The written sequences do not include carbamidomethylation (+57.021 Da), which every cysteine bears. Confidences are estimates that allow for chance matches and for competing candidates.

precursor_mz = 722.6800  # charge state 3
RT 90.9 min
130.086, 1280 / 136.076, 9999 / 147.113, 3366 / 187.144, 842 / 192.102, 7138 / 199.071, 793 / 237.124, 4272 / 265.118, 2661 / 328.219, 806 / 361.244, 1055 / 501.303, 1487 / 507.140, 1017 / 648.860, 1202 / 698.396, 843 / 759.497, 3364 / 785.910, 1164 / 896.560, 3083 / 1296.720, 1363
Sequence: YTDDM(ox)EVDDAVHTAILTLK
Assignment confidence: 0.90
PTMs: oxidation on M5
Molecular formula: C93H148N22O35S
Intensity explained: 73%
Backbone bonds with an ion: 7 of 18
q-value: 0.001
Organism: Cajanus cajan
Annotation: 136.076 [imm Y], 237.124 [a_2], 147.113 [y_1], 759.497 [y_7], 896.560 [y_8], 265.118 [b_2], 1296.720 [y_12], 130.086 [y_1-NH3], 648.860 [y_12++], 361.244 [y_3], 507.140 [internal DDM(ox)E], 698.396 [y_13++]

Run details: The sample was obtained from Cajanus cajan. Recorded for this sample: material: leaf. The proteins underwent trypsin digestion. The mass spectrometer used for acquisition was Q Exactive HF.